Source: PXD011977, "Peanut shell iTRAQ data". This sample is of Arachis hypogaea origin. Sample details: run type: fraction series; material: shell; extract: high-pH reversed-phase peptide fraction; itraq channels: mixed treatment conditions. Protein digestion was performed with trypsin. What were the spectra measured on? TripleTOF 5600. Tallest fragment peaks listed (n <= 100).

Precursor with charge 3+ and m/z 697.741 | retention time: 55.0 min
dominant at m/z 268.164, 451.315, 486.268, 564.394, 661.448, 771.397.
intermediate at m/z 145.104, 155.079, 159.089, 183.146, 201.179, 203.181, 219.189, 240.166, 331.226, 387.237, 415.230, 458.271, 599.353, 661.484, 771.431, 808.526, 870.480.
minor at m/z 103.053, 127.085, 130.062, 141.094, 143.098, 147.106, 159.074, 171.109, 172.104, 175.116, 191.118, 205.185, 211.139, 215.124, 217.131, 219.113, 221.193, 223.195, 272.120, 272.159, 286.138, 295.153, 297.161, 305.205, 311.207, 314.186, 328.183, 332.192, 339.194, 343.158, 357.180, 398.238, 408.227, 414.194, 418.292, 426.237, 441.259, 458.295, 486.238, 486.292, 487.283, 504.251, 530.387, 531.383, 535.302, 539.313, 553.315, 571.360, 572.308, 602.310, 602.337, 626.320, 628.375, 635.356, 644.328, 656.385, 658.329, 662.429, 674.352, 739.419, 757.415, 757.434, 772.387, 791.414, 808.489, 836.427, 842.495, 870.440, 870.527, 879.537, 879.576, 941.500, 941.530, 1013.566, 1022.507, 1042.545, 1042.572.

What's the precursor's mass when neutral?
Take the m/z, subtract 1.00728, multiply what remains by 3, and you get 2090.201 Da.

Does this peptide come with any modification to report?
Yes, an iTRAQ 8-plex tag on K18.

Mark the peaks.
  159.07 b2
  268.16 internal GIP
  272.12 internal GDV
  272.16 b3
  286.14 internal IGD
  331.23 y3++
  332.19 internal IFA
  343.16 internal GDVA
  398.24 a5
  408.23 b5-H2O
  415.23 internal PGIF
  426.24 b5
  451.32 y1
  486.27 internal PGIFA
  539.31 b6
  564.39 y2
  599.35 internal PGIFAI
  602.34 y9-H2O++
  661.45 y3
  739.42 b8-H2O
  757.42 b8
  808.53 y4
  879.54 y5
  1042.55 b11

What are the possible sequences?
TGIPGIFAIGDVAAFPLK(+304.21)
Match probability: 99%

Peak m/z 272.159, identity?
Ion b3 is the peak at m/z 272.159: the first 3 residues (TGI), charge 1+.

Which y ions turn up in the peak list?
y1, y2, y3, y4 and y5.

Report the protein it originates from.
monodehydroascorbate reductase (NADH) (Ahy_B03g064228, A0A444ZZ66), residues 341 to 358.